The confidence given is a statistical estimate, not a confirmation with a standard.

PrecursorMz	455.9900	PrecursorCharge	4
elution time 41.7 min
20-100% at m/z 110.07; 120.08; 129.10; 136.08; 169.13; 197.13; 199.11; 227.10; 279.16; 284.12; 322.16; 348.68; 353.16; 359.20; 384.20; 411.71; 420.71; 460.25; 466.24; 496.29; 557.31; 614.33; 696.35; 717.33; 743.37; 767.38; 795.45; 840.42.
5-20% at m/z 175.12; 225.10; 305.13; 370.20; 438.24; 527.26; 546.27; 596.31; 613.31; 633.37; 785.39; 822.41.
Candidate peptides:
* HSQLFTAPVPEGPTSPR	0.99
PTMs: none
Elemental formula: C81H125N23O25
Precursor error: +5.0 ppm
Matched intensity: 82%
Cleavages seen: 12 of 16
Observed mass: 1819.931 Da
Stretches of unproven order: H1-S2, T6-A7, P8-V9, S15-P16
Marked peaks:
110.07,immonium H
120.08,immonium F
169.13,int. PV-CO
175.12,y1
197.13,int. PV
199.11,int. PT
225.10,b2
227.10,int. PE
279.16,y5(2+)
284.12,int. PEG
348.68,b6-H2O(2+)
353.16,b3
359.20,y3
384.20,b7-H2O(2+)
411.71,y8-H2O(2+)
420.71,y8(2+)
438.24,a4
460.25,y4
466.24,b4
557.31,y5
596.31,y6-H2O
613.31,b5
614.33,y6
696.35,b6-H2O
743.37,y7
767.38,b7-H2O
785.39,b7
822.41,y8-H2O
840.42,y8

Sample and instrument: The sample under study is from Homo sapiens. enzyme=trypsin. The technique used to fragment the peptides was HCD.